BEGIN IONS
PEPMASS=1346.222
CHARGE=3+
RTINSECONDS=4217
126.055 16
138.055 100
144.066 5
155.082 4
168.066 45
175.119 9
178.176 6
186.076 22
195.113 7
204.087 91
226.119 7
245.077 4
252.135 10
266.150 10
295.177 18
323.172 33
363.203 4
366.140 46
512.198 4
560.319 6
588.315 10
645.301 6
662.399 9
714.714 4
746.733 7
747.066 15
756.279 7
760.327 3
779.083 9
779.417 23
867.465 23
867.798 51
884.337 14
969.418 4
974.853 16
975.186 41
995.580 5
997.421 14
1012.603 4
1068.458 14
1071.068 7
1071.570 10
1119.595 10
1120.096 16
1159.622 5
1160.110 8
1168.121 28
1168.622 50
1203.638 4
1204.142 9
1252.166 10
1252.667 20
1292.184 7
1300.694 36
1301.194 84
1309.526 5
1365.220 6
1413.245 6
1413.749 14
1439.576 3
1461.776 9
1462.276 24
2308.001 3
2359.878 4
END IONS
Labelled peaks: none made
Hits: unassigned
Neutral mass: 4035.644 Da

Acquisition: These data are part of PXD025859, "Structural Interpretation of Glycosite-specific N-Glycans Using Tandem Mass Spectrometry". Experimental condition: organism: Mus musculus; material: brain; treatment: hexosaminidase. The enzyme used for digestion was trypsin. The fragmentation method was HCD, and the measurements were made on Orbitrap Fusion Lumos.